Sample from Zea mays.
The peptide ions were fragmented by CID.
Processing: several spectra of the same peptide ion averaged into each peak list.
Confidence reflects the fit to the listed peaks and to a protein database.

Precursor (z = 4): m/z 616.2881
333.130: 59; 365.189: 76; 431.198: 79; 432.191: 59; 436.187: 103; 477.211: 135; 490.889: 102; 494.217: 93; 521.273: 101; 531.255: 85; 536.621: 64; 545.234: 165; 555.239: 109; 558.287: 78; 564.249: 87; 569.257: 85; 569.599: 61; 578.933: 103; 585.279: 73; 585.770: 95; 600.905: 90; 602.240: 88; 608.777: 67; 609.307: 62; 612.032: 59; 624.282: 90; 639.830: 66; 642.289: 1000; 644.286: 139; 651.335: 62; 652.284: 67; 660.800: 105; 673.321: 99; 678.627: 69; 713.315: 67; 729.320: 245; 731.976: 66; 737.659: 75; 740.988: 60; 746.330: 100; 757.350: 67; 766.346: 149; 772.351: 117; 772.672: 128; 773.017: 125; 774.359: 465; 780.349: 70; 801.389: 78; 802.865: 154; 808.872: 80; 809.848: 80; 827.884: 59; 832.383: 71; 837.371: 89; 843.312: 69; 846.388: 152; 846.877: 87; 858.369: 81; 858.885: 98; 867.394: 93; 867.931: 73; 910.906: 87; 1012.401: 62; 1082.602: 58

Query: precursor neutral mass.
It comes to 2461.123 Da, via (m/z − 1.00728) × 4.

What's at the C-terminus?
F, that is, phenylalanine.

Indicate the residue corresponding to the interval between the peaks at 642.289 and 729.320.
The residue matching the gap of 87.031 is serine (S), residue mass 87.032.

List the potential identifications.
  INHGVAIC[Carbamidomethyl]HLETSDWSPNHGAF (0.99)

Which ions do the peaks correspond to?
{"431.198": "y4", "545.234": "y5", "642.289": "y6", "729.320": "y7", "624.282": "y16+++", "365.189": "b3", "521.273": "b5", "558.287": "b10++", "673.321": "b12++", "774.359": "b14++", "867.394": "b15++", "910.906": "b16++", "766.346": "b21+++", "1012.401": "y9-H2O", "858.369": "b15-H2O++", "858.885": "b15-NH3++", "612.032": "precursor-NH3++++", "436.187": "internal SPNH", "477.211": "internal PNHGA"}

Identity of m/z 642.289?
The identity of the m/z 642.289 peak is y6: the last 6 residues (PNHGAF), charge 1+.

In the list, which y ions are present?
y4, y5, y6, y7 and y16.

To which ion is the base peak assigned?
m/z 642.289 is identified as y6, representing the last 6 residues (PNHGAF), charge 1+.